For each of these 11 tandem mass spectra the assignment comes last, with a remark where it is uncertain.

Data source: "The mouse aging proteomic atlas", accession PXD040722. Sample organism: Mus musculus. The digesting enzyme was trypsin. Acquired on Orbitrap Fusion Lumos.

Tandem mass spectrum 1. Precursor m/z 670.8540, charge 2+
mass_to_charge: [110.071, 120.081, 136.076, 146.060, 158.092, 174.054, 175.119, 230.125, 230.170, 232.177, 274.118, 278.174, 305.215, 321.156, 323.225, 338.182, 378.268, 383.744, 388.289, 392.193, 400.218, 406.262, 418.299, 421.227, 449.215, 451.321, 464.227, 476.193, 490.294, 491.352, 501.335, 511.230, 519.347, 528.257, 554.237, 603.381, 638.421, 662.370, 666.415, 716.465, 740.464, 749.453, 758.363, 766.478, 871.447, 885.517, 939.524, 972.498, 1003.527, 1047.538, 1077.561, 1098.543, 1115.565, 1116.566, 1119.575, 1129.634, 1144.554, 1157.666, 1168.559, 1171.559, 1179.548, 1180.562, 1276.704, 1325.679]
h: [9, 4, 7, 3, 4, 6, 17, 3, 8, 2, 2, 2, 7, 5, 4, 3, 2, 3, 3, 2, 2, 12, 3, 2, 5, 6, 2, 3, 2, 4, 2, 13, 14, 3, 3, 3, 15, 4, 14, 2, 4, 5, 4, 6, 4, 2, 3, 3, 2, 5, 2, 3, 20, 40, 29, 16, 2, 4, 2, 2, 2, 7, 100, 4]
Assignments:
175.119,y1
638.421,a3
666.415,b3
519.347,b2
511.230,y3-NH3
406.262,b1
305.215,intact tag
136.076,imm(Y)
749.453,b4-CH4SO
321.156,y2-NH3
120.081,imm(F)
158.092,y1-NH3
758.363,y5-CH4SO
491.352,a2
871.447,y6-CH4SO
939.524,b5-CH4SO
338.182,y2
528.257,y3
501.335,b2-H2O
1003.527,b5
378.268,a1
Ranking:
#1 [+304.2071]-TIFM[+15.9949]W[+3.9949]YR, 90%

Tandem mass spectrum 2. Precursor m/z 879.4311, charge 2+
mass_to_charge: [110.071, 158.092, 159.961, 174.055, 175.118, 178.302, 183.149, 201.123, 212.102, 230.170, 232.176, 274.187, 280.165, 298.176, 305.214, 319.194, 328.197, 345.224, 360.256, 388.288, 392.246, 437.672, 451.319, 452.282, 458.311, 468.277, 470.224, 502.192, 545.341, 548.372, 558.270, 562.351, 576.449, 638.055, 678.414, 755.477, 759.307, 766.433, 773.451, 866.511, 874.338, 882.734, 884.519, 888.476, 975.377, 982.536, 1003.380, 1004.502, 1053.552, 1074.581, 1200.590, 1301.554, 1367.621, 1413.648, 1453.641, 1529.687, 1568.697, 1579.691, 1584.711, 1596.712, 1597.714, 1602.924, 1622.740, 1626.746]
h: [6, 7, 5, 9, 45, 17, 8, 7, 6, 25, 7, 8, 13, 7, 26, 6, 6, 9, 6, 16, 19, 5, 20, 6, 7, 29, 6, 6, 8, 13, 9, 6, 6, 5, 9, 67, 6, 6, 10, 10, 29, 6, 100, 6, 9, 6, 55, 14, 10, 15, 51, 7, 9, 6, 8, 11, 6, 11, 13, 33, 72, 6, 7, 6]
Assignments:
884.519,y8
755.477,y7
1003.380,b5
1200.590,y10-NH3
175.118,y1
874.338,b4
305.214,intact tag
392.246,b1
280.165,int(PLS-H2O)
866.511,y8-H2O
345.224,y3
545.341,y5
274.187,y2
298.176,int(PLS)
158.092,y1-NH3
201.123,int(LS)
458.311,y4
759.307,b3
328.197,y3-NH3
Ranking:
#1 [+304.2071]-SC[+45.9877]W[+31.9898]DEPLSIAVR, 40%

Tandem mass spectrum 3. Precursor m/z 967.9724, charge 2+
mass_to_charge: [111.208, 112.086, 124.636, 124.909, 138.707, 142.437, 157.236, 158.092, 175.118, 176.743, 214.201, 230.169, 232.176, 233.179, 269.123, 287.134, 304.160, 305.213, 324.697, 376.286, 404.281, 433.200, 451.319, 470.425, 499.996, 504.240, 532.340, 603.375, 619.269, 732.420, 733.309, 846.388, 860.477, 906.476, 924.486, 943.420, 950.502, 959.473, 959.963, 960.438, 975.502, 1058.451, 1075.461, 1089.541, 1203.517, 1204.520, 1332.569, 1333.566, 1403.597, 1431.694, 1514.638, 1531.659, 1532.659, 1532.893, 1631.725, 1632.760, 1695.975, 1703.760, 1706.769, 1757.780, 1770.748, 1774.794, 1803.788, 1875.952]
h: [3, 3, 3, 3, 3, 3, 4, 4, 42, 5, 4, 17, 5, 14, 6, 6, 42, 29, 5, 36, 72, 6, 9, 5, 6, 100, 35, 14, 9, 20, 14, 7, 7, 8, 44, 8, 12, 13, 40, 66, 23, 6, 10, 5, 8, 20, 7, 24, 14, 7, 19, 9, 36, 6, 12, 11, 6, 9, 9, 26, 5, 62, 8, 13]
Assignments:
504.240,y4
404.281,b1
960.438,y8
175.118,y1
304.160,y2
376.286,a1
532.340,b2
305.213,intact tag
975.502,b6
732.420,b4
1514.638,y13-NH3
603.375,b3
733.309,y6
1403.597,y12
1075.461,y9
619.269,y5
1531.659,y13
1203.517,y10
1431.694,b10
1332.569,y11
860.477,b5
846.388,y7
287.134,y2-NH3
433.200,y3
1089.541,b7
158.092,y1-NH3
112.086,imm(R-NH3)
Ranking:
#1 [+304.2071]-VQAEQDNLNDAEER, 99%
Specificity: one end was not made by the enzyme

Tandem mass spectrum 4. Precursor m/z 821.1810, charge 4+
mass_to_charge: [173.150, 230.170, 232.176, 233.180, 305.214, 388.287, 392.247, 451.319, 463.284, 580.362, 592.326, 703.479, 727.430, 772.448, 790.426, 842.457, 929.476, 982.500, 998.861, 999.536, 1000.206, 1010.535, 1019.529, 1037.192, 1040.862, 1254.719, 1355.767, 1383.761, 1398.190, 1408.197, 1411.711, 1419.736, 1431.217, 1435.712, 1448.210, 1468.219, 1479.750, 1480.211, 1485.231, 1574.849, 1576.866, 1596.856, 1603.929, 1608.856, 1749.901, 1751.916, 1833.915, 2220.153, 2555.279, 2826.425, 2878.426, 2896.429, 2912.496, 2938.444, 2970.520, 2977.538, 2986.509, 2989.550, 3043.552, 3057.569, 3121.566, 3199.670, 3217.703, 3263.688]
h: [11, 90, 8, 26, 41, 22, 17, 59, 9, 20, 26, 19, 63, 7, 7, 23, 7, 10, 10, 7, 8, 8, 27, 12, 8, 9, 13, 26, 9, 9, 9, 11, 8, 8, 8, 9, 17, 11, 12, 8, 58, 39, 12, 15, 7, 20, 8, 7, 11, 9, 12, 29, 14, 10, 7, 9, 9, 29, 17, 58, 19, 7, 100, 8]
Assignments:
727.430,y3
451.319,y1
305.214,intact tag
1383.761,b7
592.326,b3
842.457,y4
1751.916,y9
580.362,y2
392.247,b1
1355.767,a7
2555.279,b14
463.284,b2
1254.719,b6
Ranking:
#1 [+304.2071]-SAETEK[+304.2071]EM[+15.9949]ANM[+31.9898]K[+304.2071]EDFEK[+304.2071], 85%

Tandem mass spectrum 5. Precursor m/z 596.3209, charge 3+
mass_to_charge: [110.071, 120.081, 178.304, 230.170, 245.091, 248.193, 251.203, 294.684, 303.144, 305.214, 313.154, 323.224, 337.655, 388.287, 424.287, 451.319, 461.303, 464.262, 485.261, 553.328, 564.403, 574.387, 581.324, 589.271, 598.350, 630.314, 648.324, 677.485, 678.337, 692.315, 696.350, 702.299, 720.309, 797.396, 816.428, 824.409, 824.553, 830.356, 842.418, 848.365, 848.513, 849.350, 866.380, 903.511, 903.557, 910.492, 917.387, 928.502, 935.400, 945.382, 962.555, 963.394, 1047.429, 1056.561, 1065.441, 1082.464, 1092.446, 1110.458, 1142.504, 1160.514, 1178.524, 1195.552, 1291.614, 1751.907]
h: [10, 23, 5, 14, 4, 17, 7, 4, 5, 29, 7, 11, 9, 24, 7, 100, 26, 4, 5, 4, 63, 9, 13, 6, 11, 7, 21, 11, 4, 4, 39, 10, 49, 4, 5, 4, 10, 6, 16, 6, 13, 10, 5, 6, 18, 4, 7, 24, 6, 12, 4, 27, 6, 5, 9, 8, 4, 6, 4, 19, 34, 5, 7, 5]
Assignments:
451.319,y1
564.403,y2
720.309,b3
305.214,intact tag
963.394,b5
120.081,imm(F)
581.324,b2
945.382,b5-H2O
677.485,y3
824.553,y4
702.299,b3-H2O
849.350,b4
1082.464,a6
424.287,a1
1110.458,b6
935.400,a5
1092.446,b6-H2O
692.315,a3
553.328,a2
Ranking:
#1 [+304.2071]-FEDENFILK[+304.2071] plus an aluminium ion in place of three protons (+23.958 Da), site not determined, 90%

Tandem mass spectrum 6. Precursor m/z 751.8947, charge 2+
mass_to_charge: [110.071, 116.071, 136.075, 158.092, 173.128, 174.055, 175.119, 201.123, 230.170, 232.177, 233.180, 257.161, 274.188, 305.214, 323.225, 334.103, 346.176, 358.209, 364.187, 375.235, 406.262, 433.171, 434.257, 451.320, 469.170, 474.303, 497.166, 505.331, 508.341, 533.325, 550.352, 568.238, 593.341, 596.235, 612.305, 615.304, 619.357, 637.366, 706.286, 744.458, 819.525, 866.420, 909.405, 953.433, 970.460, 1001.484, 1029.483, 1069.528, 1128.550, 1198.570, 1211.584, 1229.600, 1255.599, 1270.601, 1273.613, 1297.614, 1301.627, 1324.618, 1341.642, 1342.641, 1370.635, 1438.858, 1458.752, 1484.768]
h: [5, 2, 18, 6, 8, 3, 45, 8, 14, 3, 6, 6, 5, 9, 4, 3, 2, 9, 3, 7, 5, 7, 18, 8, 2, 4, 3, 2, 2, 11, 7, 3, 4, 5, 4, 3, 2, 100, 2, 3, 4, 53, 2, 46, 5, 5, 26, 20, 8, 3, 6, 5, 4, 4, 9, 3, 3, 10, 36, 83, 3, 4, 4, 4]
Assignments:
637.366,y5
866.420,b4
953.433,y7-NH3
175.119,y1
1029.483,b5
1069.528,y8
434.257,b1
136.075,imm(Y)
533.325,b2
305.214,intact tag
358.209,y3-NH3
173.128,int(VT-CO)
1128.550,b6
201.123,int(VT)
375.235,y3
433.171,int(VW[+31.9898]D)
257.161,y2-NH3
1211.584,b7-H2O
158.092,y1-NH3
1229.600,b7
274.188,y2
406.262,a1
970.460,y7
1001.484,a5
596.235,int(VW[+31.9898]DY)
474.303,y4
334.103,int(W[+31.9898]D)
497.166,int(W[+31.9898]DY)
364.187,int(YVT)
505.331,a2
346.176,int(YVT-H2O)
619.357,y5-H2O
Ranking:
#1 [+304.2071]-EVW[+31.9898]DYVTVR, 90%

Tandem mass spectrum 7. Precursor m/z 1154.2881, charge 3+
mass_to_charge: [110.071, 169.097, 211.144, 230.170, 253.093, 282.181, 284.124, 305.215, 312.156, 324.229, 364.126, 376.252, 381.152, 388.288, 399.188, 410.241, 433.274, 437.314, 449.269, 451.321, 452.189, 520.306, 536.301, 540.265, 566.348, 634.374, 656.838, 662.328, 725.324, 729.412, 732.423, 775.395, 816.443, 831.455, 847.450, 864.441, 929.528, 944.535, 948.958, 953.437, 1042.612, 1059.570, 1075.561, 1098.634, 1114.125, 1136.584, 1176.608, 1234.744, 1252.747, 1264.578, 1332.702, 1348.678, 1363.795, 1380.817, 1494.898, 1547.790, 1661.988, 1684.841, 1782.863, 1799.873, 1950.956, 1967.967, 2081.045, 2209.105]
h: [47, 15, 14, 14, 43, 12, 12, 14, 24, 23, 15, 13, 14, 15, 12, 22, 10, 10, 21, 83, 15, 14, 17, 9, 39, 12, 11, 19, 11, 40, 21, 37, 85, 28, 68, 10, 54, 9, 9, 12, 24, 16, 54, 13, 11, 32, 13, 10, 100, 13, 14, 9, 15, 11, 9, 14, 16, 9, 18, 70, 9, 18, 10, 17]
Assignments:
1252.747,y8
816.443,y4
451.321,y1
1799.873,b14
847.450,b5
1075.561,b7
929.528,y5
110.071,imm(H)
253.093,int(HD)
729.412,y3
566.348,y2
1042.612,y6
324.229,int(PLL)
410.241,int(PALQ)
732.423,b4
1782.863,b14-NH3
1967.967,b16
2209.105,b18
1661.988,y12
169.097,int(PA)
452.189,int(AQHD)
1547.790,b12
305.215,intact tag
381.152,int(QHD)
211.144,int(PL)
520.306,b2
1176.608,b8
282.181,int(PAL)
284.124,int(DPA)
1380.817,y9
2081.045,b17
437.314,int(PLLI)
1234.744,y8-H2O
433.274,b1
1950.956,b16-NH3
1684.841,b13
Ranking:
#1 [+304.2071]-QSP[+15.9949]VDIDTATAQHDPALQPLLISYDK[+304.2071], 70%

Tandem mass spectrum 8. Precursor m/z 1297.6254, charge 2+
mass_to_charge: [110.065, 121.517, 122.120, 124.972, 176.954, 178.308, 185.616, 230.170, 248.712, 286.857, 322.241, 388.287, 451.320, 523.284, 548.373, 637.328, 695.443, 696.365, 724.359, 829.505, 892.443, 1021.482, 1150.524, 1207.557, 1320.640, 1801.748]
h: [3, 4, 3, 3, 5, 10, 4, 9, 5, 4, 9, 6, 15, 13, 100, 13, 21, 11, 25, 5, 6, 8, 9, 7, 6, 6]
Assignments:
548.373,y2
724.359,b3
695.443,y3
451.320,y1
523.284,b1
637.328,b2
696.365,a3
1150.524,b7
1021.482,b6
1207.557,b8
892.443,b5
1320.640,b9
Ranking:
#1 [+304.2071]-W[+31.9898]NSPAEEGLSDC[+45.9877]EVFPK[+304.2071], 40%

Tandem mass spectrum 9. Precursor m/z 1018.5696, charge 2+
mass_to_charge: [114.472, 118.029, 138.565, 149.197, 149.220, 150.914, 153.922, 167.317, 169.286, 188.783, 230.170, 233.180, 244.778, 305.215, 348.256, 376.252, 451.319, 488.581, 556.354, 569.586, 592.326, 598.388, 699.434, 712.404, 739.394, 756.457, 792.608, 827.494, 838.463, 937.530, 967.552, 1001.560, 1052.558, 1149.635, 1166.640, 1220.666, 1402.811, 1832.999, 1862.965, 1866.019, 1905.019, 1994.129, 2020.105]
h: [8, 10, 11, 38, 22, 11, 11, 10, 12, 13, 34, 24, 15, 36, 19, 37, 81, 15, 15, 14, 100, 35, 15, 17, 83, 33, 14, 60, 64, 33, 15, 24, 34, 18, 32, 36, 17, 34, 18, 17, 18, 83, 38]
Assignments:
592.326,b3
739.394,b4
451.319,y1
838.463,b5
827.494,y5
376.252,b1
305.215,intact tag
598.388,y2
1052.558,b7
756.457,y4
937.530,b6
348.256,a1
699.434,y3
Ranking:
#1 [+304.2071]-ATDFVVDRAGTFK[+304.2071] via the M+1 peak, 90%

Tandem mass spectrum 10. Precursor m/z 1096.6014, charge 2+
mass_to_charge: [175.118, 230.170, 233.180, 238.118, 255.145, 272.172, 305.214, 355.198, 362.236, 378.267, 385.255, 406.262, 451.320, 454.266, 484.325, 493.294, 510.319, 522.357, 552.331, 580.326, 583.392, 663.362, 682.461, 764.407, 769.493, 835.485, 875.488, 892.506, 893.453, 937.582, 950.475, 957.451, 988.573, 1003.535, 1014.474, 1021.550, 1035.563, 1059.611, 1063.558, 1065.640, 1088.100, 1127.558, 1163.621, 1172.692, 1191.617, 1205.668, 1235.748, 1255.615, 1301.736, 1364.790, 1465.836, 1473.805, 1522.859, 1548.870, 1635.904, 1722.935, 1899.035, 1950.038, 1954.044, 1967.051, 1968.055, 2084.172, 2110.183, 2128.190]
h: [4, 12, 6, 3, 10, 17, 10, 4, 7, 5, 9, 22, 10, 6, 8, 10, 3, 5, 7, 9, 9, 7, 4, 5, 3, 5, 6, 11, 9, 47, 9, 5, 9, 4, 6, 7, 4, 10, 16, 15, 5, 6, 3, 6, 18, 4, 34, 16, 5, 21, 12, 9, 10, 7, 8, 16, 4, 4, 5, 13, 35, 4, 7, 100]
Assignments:
937.582,y9
1235.748,y12
406.262,b1
1364.790,y13
1191.617,b9-CH4SO
272.172,y2
1063.558,b8-CH4SO
1255.615,b9
1722.935,y17-CH4SO
1065.640,y10
1465.836,y14
305.214,intact tag
493.294,b2
255.145,y2-NH3
583.392,y5
893.453,b6-CH4SO
950.475,b7-CH4SO
385.255,y3
580.326,b3
484.325,y4
1635.904,y16-CH4SO
663.362,b4-CH4SO
552.331,a3
1548.870,y15-CH4SO
1014.474,b7
454.266,int(PASVV)
1127.558,b8
378.267,a1
957.451,b6
764.407,b5-CH4SO
355.198,int(PASV)
682.461,y6
175.118,y1
769.493,y7
Ranking:
#1 [+304.2071]-TSSM[+15.9949]TEGLQPASVVVLPR, 99%
Specificity: one end was not made by the enzyme

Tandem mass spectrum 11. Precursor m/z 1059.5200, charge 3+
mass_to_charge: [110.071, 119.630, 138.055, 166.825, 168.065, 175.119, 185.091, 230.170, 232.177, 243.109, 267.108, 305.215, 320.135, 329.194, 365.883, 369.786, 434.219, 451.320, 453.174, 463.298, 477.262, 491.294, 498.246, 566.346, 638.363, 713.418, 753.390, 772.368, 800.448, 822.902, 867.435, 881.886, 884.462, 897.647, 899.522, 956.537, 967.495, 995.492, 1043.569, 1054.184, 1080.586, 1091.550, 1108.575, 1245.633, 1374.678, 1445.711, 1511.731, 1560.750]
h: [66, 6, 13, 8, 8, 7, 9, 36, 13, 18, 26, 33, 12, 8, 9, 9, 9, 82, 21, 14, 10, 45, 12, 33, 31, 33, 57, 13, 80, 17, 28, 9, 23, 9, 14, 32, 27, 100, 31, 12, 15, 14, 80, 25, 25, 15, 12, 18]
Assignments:
995.492,b5
451.320,y1
800.448,y4
1108.575,b6
110.071,imm(H)
753.390,b3
491.294,b1
566.346,y2
713.418,y3
305.215,intact tag
956.537,y6
638.363,b2
1043.569,y7
867.435,b4
967.495,a5
267.108,int(HE)
1374.678,b8
1245.633,b7
453.174,int(HEAD)
243.109,int(NQ)
1560.750,b10
1080.586,a6
1445.711,b9
899.522,y5
463.298,a1
772.368,b10-NH3++
Ranking:
#1 [+304.2071]-WFDNQIHEADTTENQSGVSFDK[+304.2071], 99%
Specificity: one end was not made by the enzyme